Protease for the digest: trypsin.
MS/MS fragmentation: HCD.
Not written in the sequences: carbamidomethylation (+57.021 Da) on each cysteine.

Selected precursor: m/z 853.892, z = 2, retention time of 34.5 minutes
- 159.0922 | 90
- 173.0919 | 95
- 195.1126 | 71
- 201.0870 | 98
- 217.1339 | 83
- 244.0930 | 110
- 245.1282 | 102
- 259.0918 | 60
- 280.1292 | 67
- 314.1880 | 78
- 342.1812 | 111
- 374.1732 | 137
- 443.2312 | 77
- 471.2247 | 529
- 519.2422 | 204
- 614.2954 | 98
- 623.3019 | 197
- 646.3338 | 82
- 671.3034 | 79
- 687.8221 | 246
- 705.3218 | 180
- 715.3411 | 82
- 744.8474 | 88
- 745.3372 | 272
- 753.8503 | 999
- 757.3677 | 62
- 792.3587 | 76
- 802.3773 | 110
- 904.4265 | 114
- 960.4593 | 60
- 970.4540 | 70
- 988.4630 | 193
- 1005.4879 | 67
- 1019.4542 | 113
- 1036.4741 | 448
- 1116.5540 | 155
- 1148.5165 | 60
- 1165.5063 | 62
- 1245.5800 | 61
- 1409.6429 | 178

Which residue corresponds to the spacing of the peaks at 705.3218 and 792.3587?
With a residue mass of 87.0320, serine (S) matches the gap of 87.0369.

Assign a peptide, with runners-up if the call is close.
* EAPPFEPFSWKEEN | confident, 99%

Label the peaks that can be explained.
* 159.0922 = W immonium
* 173.0919 = a2
* 195.1126 = internal PP
* 201.0870 = b2
* 217.1339 = internal PF-CO
* 244.0930 = y2-H2O
* 245.1282 = internal PF
* 259.0918 = internal EE
* 280.1292 = b3-H2O
* 342.1812 = internal PPF
* 374.1732 = internal PFE
* 471.2247 = internal PPFE
* 519.2422 = y4
* 646.3338 = internal PFSWK
* 671.3034 = b6
* 705.3218 = y5
* 744.8474 = y12-H2O++
* 745.3372 = y12-NH3++
* 753.8503 = y12++
* 792.3587 = y6
* 1019.4542 = y8-NH3
* 1036.4741 = y8
* 1165.5063 = y9
* 1409.6429 = y11

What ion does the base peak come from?
m/z 753.8503 is identified as y12++, representing the last 12 residues (PPFEPFSWKEEN), charge 2+.

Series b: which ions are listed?
b2 and b6.

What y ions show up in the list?
y4, y5, y6, y8, y9, y11 and y12.

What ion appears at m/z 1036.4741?
m/z 1036.4741 is y8: the last 8 residues (PFSWKEEN), charge 1+.